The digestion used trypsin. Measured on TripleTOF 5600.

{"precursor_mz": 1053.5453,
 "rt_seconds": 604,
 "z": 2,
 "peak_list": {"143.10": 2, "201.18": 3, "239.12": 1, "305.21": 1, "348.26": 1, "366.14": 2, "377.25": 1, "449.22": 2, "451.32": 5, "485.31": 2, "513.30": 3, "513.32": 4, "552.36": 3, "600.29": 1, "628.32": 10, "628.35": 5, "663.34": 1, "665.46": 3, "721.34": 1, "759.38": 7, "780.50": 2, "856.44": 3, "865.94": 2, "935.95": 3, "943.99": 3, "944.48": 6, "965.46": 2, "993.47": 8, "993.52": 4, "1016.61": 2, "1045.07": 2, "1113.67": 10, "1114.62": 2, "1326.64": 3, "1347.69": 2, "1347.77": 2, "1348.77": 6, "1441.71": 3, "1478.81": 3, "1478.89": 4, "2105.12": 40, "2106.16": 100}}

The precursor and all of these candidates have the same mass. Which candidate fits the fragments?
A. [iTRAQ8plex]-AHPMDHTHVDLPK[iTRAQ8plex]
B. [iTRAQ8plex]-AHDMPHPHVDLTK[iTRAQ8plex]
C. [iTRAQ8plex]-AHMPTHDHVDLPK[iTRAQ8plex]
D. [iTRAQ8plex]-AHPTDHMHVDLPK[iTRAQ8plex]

Answer: B ([iTRAQ8plex]-AHDMPHPHVDLTK[iTRAQ8plex]).

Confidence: 0.99
Ion assignments: 451.32: y1, 552.36: y2, 665.46: y3, 1016.61: y6, 1113.67: y7, 1347.77: y9, 1478.81: y10, 865.94: y12++, 513.32: b2, 628.32: b3, 759.38: b4, 856.44: b5, 993.47: b6, 1326.64: b9, 1441.71: b10, 721.34: b10++, 348.26: a1, 485.31: a2, 1045.07: p-NH3++, 449.22: int PHVD, 663.34: int PHVDLT, 305.21: cleaved tag